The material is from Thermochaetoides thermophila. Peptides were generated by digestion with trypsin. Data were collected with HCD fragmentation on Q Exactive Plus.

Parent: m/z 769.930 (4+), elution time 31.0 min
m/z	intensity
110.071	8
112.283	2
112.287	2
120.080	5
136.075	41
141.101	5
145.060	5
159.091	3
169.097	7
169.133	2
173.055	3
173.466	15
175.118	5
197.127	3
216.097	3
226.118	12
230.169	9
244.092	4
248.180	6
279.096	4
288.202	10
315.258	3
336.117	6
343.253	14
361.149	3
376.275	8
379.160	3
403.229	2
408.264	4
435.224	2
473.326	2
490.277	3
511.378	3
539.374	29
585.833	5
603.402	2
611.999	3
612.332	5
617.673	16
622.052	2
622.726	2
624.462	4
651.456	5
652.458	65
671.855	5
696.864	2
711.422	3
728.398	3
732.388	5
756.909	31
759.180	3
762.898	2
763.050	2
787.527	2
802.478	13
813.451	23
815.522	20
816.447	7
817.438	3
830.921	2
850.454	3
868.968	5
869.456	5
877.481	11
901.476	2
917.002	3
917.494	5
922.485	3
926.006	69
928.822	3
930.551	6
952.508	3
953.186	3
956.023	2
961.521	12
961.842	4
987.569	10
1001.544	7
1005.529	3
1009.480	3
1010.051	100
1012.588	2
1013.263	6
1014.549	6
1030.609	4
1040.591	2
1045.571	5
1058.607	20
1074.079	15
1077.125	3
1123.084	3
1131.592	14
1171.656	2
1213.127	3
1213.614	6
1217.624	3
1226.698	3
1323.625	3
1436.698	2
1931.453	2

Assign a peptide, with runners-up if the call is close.
(tmt)-LPVLYN(deam)GAPAPQLGLGDRPDSLAIVSGR (firm)

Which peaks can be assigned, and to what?
ion	m/z
y1	175.118
y8	802.478
y10	1014.549
y11++	585.833
y13++	671.855
y14++	728.398
y15++	756.909
y16++	813.451
y17++	877.481
y18++	926.006
y18+++	617.673
y19++	961.521
y20++	1010.051
y21++	1045.571
y22++	1074.079
y23++	1131.592
y24++	1213.127
b1	343.253
b3	539.374
b4	652.458
b5	815.522
b6	930.551
b7	987.569
b8	1058.607
b10	1226.698
y17-NH3++	868.968
y18-H2O++	917.002
y20-NH3++	1001.544
y23-NH3++	1123.084
b8-H2O	1040.591
a1	315.258
a3	511.378
a4	624.462
a5	787.527
a8	1030.609
int AP-CO	141.101
int SG	145.060
int AP	169.097
int PV-CO	169.133
int N(deam)G	173.055
int PV	197.127
int PQ	226.118
int N(deam)GA	244.092
int YN(deam)	279.096
int YN(deam)G	336.117
imm. Y	136.075
cleaved tag	230.169

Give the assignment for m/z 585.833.
mz=585.833; ion=y11++; description=the last 11 residues (RPDSLAIVSGR), charge 2+

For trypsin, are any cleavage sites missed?
The peptide contains none.

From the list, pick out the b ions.
b1, b3, b4, b5, b6, b7, b8 and b10.